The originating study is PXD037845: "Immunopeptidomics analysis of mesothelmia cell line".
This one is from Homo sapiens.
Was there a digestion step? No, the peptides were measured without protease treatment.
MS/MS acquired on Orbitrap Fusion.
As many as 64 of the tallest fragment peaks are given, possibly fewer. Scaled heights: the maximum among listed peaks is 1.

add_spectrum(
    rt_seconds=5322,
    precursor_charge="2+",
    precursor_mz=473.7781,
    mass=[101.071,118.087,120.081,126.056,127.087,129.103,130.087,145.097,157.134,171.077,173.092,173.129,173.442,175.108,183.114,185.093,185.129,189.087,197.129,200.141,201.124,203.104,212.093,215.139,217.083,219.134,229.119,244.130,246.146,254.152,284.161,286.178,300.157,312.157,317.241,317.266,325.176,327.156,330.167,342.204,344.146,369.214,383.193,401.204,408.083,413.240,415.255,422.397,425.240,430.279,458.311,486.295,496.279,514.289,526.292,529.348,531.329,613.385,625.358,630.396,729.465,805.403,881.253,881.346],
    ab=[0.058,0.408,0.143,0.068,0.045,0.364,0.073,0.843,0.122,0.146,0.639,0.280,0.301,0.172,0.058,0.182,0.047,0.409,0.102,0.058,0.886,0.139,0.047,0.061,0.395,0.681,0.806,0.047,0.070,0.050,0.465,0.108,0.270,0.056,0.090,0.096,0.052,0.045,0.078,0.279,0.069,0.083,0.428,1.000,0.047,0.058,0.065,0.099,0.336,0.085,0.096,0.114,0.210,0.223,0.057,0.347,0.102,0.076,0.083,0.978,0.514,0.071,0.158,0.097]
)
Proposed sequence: TAIDILTTV
Confidence: secure
Mods: none
Monoisotopic mass: 945.5383 Da
Mass error: +3.6 ppm
Bond coverage: 6 of 8
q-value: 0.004
Assigned peaks: y_1 = 118.09 | a_2 = 145.10 | b_2 = 173.09 | y_2-18 = 201.12 | y_2 = 219.13 | b_3 = 286.18 | int AID = 300.16 | int IDI = 342.20 | b_4-18 = 383.19 | b_4 = 401.20 | int AIDI = 413.24 | y_4-18 = 415.26 | a_5 = 486.30 | b_5-18 = 496.28 | b_5 = 514.29